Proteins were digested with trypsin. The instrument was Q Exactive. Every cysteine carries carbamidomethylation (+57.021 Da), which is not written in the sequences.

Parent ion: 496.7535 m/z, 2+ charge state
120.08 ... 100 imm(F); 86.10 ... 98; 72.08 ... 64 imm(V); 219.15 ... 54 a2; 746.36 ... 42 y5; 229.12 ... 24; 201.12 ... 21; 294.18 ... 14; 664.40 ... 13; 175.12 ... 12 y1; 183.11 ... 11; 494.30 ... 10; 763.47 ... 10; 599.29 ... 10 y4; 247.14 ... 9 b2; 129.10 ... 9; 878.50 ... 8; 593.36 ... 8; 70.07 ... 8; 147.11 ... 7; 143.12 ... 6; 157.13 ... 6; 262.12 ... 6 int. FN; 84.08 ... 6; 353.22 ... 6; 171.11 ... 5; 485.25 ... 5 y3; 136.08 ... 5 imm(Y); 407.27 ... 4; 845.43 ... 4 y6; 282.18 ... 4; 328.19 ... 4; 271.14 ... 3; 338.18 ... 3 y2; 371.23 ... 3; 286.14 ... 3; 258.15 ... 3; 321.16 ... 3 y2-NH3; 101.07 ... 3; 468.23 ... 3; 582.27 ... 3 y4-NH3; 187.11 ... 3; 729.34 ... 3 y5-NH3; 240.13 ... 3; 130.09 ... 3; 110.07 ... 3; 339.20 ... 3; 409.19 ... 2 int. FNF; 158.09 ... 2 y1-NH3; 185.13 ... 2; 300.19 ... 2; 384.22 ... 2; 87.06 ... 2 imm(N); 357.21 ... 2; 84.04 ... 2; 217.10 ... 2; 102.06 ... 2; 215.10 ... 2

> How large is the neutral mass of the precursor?
991.492 Da; that is (m/z − 1.00728) times 2.

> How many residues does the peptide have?
Length: 7 residues.

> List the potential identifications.
FVFNFYR
How sure: 0.99
Could also be: none close
Probably co-isolated: LDVAVSLFK/2 at m/z 496.30, with y1 = 147.11, b2 = 229.12, y2 = 294.18, b3 = 328.19, y3 = 407.27, y4 = 494.30, y5 = 593.36, y6 = 664.40, y7 = 763.47, y8 = 878.50